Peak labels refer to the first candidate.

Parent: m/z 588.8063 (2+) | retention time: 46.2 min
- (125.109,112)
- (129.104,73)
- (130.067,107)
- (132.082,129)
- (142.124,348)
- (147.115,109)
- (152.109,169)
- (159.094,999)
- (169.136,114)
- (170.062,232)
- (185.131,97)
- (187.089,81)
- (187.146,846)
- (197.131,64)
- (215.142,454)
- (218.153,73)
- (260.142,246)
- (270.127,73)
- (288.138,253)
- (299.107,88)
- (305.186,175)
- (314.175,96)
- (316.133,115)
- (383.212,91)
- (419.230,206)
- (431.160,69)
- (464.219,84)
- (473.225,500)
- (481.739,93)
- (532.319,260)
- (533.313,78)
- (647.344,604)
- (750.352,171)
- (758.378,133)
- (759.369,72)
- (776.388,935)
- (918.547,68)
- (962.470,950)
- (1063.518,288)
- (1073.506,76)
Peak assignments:
129.104  y1-H2O
147.115  y1
159.094  immonium W
187.146  a2
197.131  b2-H2O
215.142  b2
218.153  y2
260.142  internal TW-CO
270.127  internal TW-H2O
288.138  internal TW
305.186  y3
316.133  internal WE
383.212  b3-H2O
419.230  y4
431.160  internal WED
473.225  y8-NH3++
481.739  y8++
532.319  y5
647.344  y6
758.378  b6
759.369  y7-NH3
776.388  y7
962.470  y8
1063.518  y9
Hits:
1) LTWEDLNSAK 99%
PTMs: none
Monoisotopic mass: 1175.5823 Da
Share of listed intensity explained: 79%
Neutral mass: 1175.598 Da
Residues whose order the peaks leave open: none

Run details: Proteins were digested with trypsin. Fragment spectra were generated by HCD and measured on Q Exactive HF-X.